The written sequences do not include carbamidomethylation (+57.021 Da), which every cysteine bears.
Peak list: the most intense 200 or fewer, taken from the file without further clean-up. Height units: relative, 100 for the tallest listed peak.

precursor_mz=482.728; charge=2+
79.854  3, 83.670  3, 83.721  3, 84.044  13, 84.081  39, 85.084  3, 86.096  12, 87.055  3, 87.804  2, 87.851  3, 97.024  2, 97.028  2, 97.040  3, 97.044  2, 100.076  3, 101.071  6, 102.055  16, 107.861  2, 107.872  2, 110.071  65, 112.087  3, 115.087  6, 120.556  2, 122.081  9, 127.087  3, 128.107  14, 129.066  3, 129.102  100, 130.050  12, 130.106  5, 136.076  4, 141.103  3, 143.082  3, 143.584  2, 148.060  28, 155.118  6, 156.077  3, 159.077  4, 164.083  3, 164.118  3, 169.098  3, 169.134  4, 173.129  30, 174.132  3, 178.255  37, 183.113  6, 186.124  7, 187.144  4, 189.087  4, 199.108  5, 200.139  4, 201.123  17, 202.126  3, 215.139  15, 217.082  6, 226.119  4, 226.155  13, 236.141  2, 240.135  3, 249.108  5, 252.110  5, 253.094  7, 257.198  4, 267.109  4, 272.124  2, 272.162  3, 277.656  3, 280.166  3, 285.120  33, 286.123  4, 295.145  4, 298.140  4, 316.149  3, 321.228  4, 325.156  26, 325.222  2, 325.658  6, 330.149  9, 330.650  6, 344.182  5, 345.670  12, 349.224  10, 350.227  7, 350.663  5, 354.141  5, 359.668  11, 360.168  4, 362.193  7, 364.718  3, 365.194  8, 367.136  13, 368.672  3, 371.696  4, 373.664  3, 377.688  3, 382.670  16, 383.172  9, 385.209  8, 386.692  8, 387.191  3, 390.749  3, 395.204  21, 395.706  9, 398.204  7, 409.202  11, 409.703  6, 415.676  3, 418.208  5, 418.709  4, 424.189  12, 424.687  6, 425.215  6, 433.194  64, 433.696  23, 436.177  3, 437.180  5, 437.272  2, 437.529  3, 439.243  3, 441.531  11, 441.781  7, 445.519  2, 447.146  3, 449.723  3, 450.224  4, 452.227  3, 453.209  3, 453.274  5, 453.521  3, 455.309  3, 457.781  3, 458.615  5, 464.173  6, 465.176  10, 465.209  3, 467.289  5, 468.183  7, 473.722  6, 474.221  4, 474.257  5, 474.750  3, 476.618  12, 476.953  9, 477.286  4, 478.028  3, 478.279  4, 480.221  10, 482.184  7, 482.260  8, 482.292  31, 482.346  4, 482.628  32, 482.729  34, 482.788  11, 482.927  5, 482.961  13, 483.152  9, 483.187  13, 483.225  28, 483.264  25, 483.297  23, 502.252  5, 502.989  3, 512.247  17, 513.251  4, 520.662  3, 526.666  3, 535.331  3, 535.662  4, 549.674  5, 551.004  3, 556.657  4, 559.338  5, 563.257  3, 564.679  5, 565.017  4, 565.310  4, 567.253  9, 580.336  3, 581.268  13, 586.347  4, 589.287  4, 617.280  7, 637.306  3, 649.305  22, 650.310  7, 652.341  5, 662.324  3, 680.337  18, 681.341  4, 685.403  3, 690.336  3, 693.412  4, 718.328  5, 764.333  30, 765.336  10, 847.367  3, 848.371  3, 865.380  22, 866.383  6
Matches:
1. VTDHNLHE (0.99)
Modifications: none
Chemical formula: C40H61N13O15
Bond coverage: 7 of 7
From protein: U3 small nucleolar ribonucleoprotein protein IMP3 (IMP3, Q9NV31)
Position in protein: 23-30
Precursor neutral mass: 963.441 Da
Fragment ions: 110.071: immonium H | 433.194: y7^2 | 482.729: precursor^2 | 285.120: y2 | 173.129: a2 | 764.333: y6 | 148.060: y1 | 325.156: y5^2 | 433.696: y7^2+i | 865.380: y7 | 649.305: y5 | 680.337: b6 | 512.247: y4 | 201.123: b2 | 102.055: immonium E | 382.670: y6^2 | 84.044: immonium E-H2O | 367.136: DHN internal | 130.050: y1-H2O | 424.189: y7-H2O^2 | 86.096: immonium L/I | 409.202: b7^2 | 480.221: DHNL internal | 765.336: y6+i | 383.172: y6^2+i | 567.253: b5 | 365.194: HNL internal | 398.204: y3 | 253.094: DH internal | 650.310: y5+i | 468.183: TDHN internal | 183.113: b2-H2O | 473.722: precursor-H2O^2 | 866.383: y7+i | 424.687: y7-H2O^2+i | 409.703: b7^2+i | 217.082: TD internal | 325.658: y5^2+i | 425.215: a4 | 354.141: TDH internal | 652.341: a6 | 252.110: HN internal | 502.252: HNLH internal | 474.221: precursor-H2O^2+i | 189.087: TD-CO internal | 298.140: b3-H2O | 286.123: y2+i | 681.341: b6+i | 513.251: y4+i | 267.109: y2-H2O | 662.324: b6-H2O | 848.371: y7-H2O+i | 847.367: y7-H2O | 87.055: immonium N | 316.149: b3 | 453.209: b4 | 174.132: a2+i | 373.664: y6-H2O^2 | 202.126: b2+i

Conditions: The sample comes from Homo sapiens. Sample conditions: material: cell lysate affinity pull-down; extract: anti-HA pull-down. The digestion used Glu-C. Fragment spectra were generated by HCD and measured on Orbitrap Fusion Lumos.